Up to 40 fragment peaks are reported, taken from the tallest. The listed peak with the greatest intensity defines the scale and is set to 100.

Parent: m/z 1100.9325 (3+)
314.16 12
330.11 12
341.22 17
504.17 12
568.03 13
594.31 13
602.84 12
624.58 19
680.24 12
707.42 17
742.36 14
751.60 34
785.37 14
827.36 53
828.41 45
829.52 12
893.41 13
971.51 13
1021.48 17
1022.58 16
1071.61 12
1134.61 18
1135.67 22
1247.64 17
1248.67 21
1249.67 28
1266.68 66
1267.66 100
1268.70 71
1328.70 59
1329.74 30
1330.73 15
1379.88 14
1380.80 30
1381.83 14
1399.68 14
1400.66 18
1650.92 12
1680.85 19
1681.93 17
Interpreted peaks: y7 827.36, y11 1266.68, y12 1379.88, y15 1650.92, b5 594.31, b6 707.42, b8 893.41, b9 1021.48, b10 1134.61, b10^2+ 568.03, b11 1247.64, b11^2+ 624.58, y11-18 1248.67, y11-17 1249.67
Candidate: HLTEILGEQLLSTTLDGVLPTQLPSPEELR picked at isotope +1 (high, 90%)
Mods: none
Chemical formula: C146H243N37O49
Calculated mass: 3298.7660 Da
Intensity explained: 33%
Bond coverage: 10 of 29
Protein's organism: Homo sapiens
Observed mass: 3299.776 Da (M+1 peak)

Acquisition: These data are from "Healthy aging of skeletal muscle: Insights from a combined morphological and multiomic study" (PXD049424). Sample organism: Homo sapiens. Recorded for this sample: material: skeletal muscle biopsy; clinical group: healthy (no neuromuscular disorder); extract: whole tissue protein lysate, tryptic digest. The digesting enzyme was trypsin. Note that the data were acquired on Orbitrap Fusion Lumos with HCD fragmentation. Fragment masses are of low resolution, good to about 0.5 m/z.